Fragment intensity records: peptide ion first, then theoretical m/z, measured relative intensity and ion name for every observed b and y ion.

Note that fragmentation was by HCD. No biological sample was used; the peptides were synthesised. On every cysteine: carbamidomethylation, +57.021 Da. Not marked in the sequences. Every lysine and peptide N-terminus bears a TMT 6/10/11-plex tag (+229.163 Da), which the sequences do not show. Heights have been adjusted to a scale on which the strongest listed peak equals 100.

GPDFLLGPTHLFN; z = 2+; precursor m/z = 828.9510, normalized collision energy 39
133.061, 3% "y1"
280.129, 6% "y2"
287.192, 14% "b1"
384.244, 1% "b2"
499.271, 89% "b3"
530.272, 9% "y4"
631.320, 1% "y5"
632.848, 44% "b10^2"
646.340, 63% "b4"
689.390, 14% "b11^2"
728.373, 3% "y6"
759.424, 100% "b5"
762.924, 4% "b12^2"
785.394, 4% "y7"
872.508, 88% "b6"
898.478, 2% "y8"
929.529, 85% "b7"
1026.582, 5% "b8"
1127.630, 60% "b9"
1158.631, 1% "y10"
1264.689, 1% "b10"

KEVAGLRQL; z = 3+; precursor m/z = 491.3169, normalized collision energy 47
132.102, 24% "y1"
260.160, 8% "y2"
294.218, 19% "b1^2"
358.739, 100% "b2^2"
408.273, 50% "b3^2"
416.262, 14% "y3"
443.792, 50% "b4^2"
472.302, 84% "b5^2"
528.845, 18% "b6^2"
529.346, 19% "y4"
586.367, 10% "y5"
657.404, 16% "y6"
716.471, 5% "b2"
756.473, 7% "y7"
815.539, 3% "b3"
885.515, 5% "y8"
943.598, 4% "b5"

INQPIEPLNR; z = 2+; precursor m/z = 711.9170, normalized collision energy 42
175.119, 85% "y1"
289.162, 16% "y2"
343.254, 59% "b1"
402.246, 4% "y3"
457.297, 56% "b2"
499.299, 100% "y4"
585.356, 69% "b3"
628.341, 6% "y5"
682.409, 7% "b4"
741.425, 3% "y6"
795.493, 10% "b5"
838.478, 19% "y7"
924.535, 11% "b6"
966.537, 3% "y8"
1080.580, 10% "y9"

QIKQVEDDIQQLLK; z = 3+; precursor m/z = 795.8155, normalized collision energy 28
358.229, 6% "b1"
365.755, 2% "y4^2"
376.276, 47% "y1"
414.789, 5% "b3^2"
429.784, 5% "y5^2"
471.313, 4% "b2"
478.818, 10% "b4^2"
489.360, 51% "y2"
528.352, 23% "b5^2"
592.874, 23% "b6^2"
602.444, 28% "y3"
650.387, 57% "b7^2"
707.901, 100% "b8^2"
730.502, 25% "y4"
764.443, 51% "b9^2"
828.472, 46% "b10^2"
858.561, 16% "y5"
892.501, 33% "b11^2"
949.043, 27% "b12^2"
958.067, 4% "y12^2"
971.645, 13% "y6"
1005.585, 11% "b13^2"
1014.609, 3% "y13^2"
1086.672, 8% "y7"
1201.699, 2% "y8"
1330.742, 2% "y9"
1414.794, 1% "b8"

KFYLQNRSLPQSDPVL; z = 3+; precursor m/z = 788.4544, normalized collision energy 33
231.170, 5% "y2"
294.218, 3% "b1^2"
328.223, 18% "y3"
367.752, 3% "b2^2"
449.284, 5% "b3^2"
505.826, 3% "b4^2"
569.855, 2% "b5^2"
587.428, 3% "b1"
704.927, 5% "b7^2"
748.443, 8% "b8^2"
755.393, 2% "y7"
804.985, 18% "b9^2"
917.541, 12% "b11^2"
961.057, 7% "b12^2"
1018.570, 100% "b13^2"
1116.631, 3% "b15^2"

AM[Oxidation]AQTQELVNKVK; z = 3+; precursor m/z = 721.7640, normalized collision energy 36
301.207, 54% "b1"
376.276, 100% "y1"
416.805, 15% "y3^2"
448.243, 15% "b2"
473.826, 46% "y4^2"
475.344, 62% "y2"
519.280, 15% "b3"
523.360, 31% "y5^2"
579.902, 46% "y6^2"
644.424, 23% "y7^2"
647.338, 31% "b4"
708.453, 46% "y8^2"
748.386, 15% "b5"
758.977, 31% "y9^2"
823.006, 31% "y10^2"
832.602, 31% "y3"
844.974, 15% "b11^2"
858.525, 54% "y11^2"
876.445, 8% "b6"
894.508, 23% "b12^2"
946.645, 100% "y4"
1045.713, 46% "y5"
1118.571, 15% "b8"
1158.797, 23% "y6"
1415.899, 8% "y8"
1516.946, 8% "y9"
1788.009, 8% "b12"

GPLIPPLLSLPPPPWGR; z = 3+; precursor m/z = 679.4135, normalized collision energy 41
175.119, 3% "y1"
258.140, 2% "y4^2"
287.192, 4% "b1"
306.666, 9% "y5^2"
355.193, 8% "y6^2"
384.244, 2% "b2"
403.719, 3% "y7^2"
418.220, 1% "y3"
497.328, 42% "b3"
515.273, 8% "y4"
610.413, 100% "b4"
612.325, 18% "y5"
707.465, 1% "b5"
709.378, 16% "y6"
806.431, 52% "y7"
917.602, 6% "b7"
919.515, 2% "y8"
1006.547, 4% "y9"
1117.718, 1% "b9"
1119.631, 1% "y10"

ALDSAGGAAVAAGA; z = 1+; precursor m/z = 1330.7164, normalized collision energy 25
301.207, 5% "b1"
414.291, 7% "b2"
529.318, 50% "b3"
616.350, 9% "b4"
687.387, 23% "b5"
744.409, 15% "b6"
801.430, 14% "b7"
872.468, 44% "b8"
943.505, 66% "b9"
1042.573, 100% "b10"
1113.610, 73% "b11"
1184.647, 64% "b12"
1241.669, 23% "b13"

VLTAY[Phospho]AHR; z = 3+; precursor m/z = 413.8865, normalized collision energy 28
156.593, 14% "y2^2"
175.119, 42% "y1"
192.111, 16% "y3^2"
312.178, 40% "y2"
313.626, 31% "y4^2"
329.239, 62% "b1"
349.145, 49% "y5^2"
383.215, 61% "y3"
399.668, 17% "y6^2"
442.323, 88% "b2"
533.270, 8% "b7^2"
543.370, 61% "b3"
614.407, 55% "b4"
626.245, 100% "y4"
697.282, 59% "y5"
798.329, 15% "y6"
857.437, 10% "b5"
928.474, 6% "b6"